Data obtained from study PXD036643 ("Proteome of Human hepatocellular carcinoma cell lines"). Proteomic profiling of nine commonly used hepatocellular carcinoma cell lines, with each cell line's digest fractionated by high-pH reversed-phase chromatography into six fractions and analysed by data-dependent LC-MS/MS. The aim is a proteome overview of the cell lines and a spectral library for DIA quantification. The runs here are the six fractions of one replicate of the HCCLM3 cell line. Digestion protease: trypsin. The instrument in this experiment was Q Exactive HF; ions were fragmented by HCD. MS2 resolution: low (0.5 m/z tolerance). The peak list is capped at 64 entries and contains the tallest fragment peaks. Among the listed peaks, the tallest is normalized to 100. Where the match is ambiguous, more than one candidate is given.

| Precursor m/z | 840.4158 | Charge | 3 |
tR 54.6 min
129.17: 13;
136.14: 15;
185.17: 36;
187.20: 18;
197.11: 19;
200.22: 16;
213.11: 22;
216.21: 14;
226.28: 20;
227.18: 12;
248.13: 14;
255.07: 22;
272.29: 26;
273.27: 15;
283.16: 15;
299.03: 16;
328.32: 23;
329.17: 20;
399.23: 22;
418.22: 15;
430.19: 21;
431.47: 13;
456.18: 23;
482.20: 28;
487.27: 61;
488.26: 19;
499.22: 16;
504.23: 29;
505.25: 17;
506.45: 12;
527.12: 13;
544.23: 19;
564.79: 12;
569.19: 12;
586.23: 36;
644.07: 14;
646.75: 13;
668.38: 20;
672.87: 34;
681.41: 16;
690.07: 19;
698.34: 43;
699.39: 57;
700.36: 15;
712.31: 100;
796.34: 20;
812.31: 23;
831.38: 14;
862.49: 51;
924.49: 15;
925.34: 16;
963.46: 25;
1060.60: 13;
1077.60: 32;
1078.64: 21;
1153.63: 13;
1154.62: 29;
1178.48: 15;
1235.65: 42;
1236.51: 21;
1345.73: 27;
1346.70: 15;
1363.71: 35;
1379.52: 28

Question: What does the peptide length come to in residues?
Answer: 24 residues.

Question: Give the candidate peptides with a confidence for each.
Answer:
- VLGC[Carbamidomethyl]NPGPM[Oxidation]TLQGTNTYLVGTGPR (99%)

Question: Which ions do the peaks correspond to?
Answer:
136.14 imm Y
185.17 a2
213.11 b2
272.29 y2
329.17 y3
430.19 b4 or y4
487.27 y5
488.26 y5 isotope
544.23 b5
586.23 y6
681.41 y7-H2O
698.34 b7
699.39 y7
700.36 y7 isotope
862.49 y8
924.49 b9-H2O
963.46 y9
1077.60 y10
1078.64 y10 isotope
1178.48 y11
1235.65 y12
1236.51 y12 isotope
1345.73 y13-H2O
1346.70 y13-H2O isotope
1363.71 y13

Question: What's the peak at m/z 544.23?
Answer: What appears at m/z 544.23 is b5, namely the first 5 residues (VLGCN), charge 1+.

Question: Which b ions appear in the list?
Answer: b2, b5 and b7.

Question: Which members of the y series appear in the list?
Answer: y2, y3, y5, y6, y7, y8, y9, y10, y11, y12 and y13.